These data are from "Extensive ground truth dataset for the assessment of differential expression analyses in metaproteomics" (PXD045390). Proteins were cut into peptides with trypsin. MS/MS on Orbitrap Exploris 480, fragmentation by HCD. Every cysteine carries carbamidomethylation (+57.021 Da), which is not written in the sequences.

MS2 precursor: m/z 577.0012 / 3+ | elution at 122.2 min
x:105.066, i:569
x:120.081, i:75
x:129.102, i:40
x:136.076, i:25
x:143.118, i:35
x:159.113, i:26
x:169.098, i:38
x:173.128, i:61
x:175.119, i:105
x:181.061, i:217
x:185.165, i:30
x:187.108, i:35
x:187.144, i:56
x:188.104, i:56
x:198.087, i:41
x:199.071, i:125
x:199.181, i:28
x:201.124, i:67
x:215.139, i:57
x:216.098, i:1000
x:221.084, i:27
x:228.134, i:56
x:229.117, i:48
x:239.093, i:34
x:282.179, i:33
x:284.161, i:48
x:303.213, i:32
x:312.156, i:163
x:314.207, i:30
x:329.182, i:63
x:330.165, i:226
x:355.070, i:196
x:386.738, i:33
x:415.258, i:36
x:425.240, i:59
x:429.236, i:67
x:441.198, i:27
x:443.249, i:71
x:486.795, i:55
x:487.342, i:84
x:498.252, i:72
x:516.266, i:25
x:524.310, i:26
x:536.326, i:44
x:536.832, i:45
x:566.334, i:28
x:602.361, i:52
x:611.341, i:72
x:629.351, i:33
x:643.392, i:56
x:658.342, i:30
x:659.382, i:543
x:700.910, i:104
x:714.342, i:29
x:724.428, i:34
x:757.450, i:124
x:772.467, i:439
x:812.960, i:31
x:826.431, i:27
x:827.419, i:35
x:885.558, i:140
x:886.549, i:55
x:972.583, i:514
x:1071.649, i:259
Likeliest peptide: SQIDTIVSILGDALKR (firm, 99%)
Chemical formula: C75H133N21O25 | Mass error: +2.1 ppm | Share of listed intensity explained: 71%
Peaks accounted for:
- 159.113: int VS-CO
- 169.098: int VS-H2O
- 173.128: int SI-CO
- 175.119: y1
- 187.108: int VS
- 187.144: int TI-CO
- 188.104: a2
- 198.087: b2-H2O
- 199.071: b2-NH3
- 201.124: int SI
- 215.139: int TI
- 216.098: b2
- 229.117: int ID
- 303.213: y2
- 312.156: b3-NH3
- 314.207: int TIV
- 329.182: b3
- 330.165: int IDT
- 386.738: y7++
- 429.236: int DTIV
- 443.249: int IDTI
- 486.795: y9++
- 536.326: y10++
- 536.832: y10++ iso1
- 602.361: y5
- 643.392: y12++
- 658.342: b6
- 659.382: y6
- 700.910: y13++
- 757.450: y14++
- 772.467: y7
- 812.960: y15-NH3++
- 826.431: b8-H2O
- 827.419: b8-NH3
- 885.558: y8
- 972.583: y9
- 1071.649: y10